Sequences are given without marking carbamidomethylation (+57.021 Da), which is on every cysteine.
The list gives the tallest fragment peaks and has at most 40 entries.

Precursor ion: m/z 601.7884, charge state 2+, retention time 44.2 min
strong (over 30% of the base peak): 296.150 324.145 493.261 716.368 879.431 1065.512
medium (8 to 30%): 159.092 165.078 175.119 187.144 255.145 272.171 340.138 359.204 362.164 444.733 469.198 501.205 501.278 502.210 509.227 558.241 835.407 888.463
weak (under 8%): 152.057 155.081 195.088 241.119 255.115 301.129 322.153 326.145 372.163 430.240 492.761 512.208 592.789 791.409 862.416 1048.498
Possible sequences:
#1 HWYSQAGTPR: 99%
Modified residues: none | Monoisotopic mass: 1201.5629 Da | Precursor error: -0.5 ppm | Explained intensity: 61% | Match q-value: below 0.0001 | Protein: Aminopeptidase N (pepN, Q5LPK7) | Taxon: Ruegeria pomeroyi | Order not fixed by the main ion series: S4-Q5, G7-T8
Ion assignments: 159.092 imm(W), 175.119 y1, 255.145 y2-NH3, 272.171 y2, 296.150 a2, 324.145 b2, 430.240 y4, 469.198 b3-H2O, 501.278 y5, 592.789 precursor-H2O^2, 716.368 y7, 879.431 y8, 1065.512 y9

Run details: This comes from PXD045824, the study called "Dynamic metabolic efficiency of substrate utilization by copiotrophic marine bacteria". The study's record names Alteromonas macleodii and Ruegeria pomeroyi DSS-3. Conditions of this sample: strain: DSS-3; material: cells; medium: glucose + acetate. The protease used was trypsin. Spectra from Orbitrap Fusion.